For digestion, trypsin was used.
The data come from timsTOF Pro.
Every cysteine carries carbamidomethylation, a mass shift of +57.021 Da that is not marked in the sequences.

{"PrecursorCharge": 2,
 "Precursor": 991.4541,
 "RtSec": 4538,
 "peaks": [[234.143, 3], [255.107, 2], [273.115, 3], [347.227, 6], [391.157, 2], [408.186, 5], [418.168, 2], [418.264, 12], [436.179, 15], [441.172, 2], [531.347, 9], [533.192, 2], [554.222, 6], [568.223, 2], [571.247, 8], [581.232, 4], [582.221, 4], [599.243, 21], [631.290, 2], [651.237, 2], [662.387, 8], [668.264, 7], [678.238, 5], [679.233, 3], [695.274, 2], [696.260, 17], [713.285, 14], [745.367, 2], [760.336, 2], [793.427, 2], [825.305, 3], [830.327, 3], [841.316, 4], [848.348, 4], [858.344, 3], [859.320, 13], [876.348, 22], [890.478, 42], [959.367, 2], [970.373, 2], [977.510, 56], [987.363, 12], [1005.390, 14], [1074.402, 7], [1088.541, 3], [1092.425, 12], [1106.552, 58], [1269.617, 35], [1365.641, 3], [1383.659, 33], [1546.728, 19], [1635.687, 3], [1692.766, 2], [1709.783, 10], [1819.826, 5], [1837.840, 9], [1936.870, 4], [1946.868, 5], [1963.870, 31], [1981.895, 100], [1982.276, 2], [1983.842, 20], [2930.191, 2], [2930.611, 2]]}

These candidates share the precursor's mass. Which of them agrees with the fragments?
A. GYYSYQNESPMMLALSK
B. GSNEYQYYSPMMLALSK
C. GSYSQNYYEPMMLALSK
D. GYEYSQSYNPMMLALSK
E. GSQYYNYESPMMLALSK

E, peptide GSQYYNYESPMMLALSK. Looking at matched b and y ions, we get 13 for A, 12 for B, 10 for C, 9 for D and 22 for E.

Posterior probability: 99%
Assigned peaks:
y2: 234.143
b3-H2O: 255.107
b3: 273.115
y3: 347.227
a4: 408.186
b4-H2O: 418.168
y4: 418.264
b4: 436.179
int. YYN: 441.172
y5: 531.347
a5: 571.247
b5-H2O: 581.232
b5-NH3: 582.221
b5: 599.243
y6: 662.387
b6-H2O: 695.274
b6-NH3: 696.260
b6: 713.285
y7: 793.427
a7: 848.348
b7-H2O: 858.344
b7-NH3: 859.320
b7: 876.348
y8: 890.478
y9: 977.510
b8: 1005.390
b9-H2O: 1074.402
y10-H2O: 1088.541
b9: 1092.425
y10: 1106.552
y11: 1269.617
y12-H2O: 1365.641
y12: 1383.659
y13: 1546.728
b14: 1635.687
y14-NH3: 1692.766
y14: 1709.783
y15-H2O: 1819.826
y15: 1837.840
precursor: 1981.895